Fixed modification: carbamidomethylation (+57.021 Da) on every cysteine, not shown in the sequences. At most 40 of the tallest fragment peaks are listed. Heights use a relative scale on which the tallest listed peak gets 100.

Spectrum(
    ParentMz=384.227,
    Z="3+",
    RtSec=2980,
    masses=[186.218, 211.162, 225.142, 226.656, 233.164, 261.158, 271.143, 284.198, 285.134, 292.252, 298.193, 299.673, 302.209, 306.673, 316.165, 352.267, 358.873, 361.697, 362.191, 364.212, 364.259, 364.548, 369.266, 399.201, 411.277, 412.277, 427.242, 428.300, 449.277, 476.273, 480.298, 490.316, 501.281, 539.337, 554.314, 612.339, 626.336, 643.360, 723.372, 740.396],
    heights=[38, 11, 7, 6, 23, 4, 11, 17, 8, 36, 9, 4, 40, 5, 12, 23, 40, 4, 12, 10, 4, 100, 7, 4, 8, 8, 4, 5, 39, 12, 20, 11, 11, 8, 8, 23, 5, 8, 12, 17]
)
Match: (ac)-RVIQYFAIV
Confidence: very likely, 85%
Alternative assignments: none close
Calculated mass: 1149.6546 Da
Share of listed intensity explained: 28%
Bonds covered: 5 of 8
From protein: Myosin-7B (MYH7B, A7E2Y1)
Location: 231-239
Stretches of unproven order: R1-V2, A7-V9
Assigned peaks: 261.158 is b4-H2O++ | 284.198 is y3-H2O | 298.193 is b2 | 302.209 is y3 | 411.277 is b3 | 449.277 is y4 | 539.337 is b4 | 612.339 is y5 | 723.372 is y6-NH3 | 740.396 is y6

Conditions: Species: Homo sapiens. Sample details: strain: BT-474; material: cultured breast cancer cells; extract: full proteome, hydrophilic strong anion exchange fractionation; fraction: 18. Method used for fragmentation: HCD.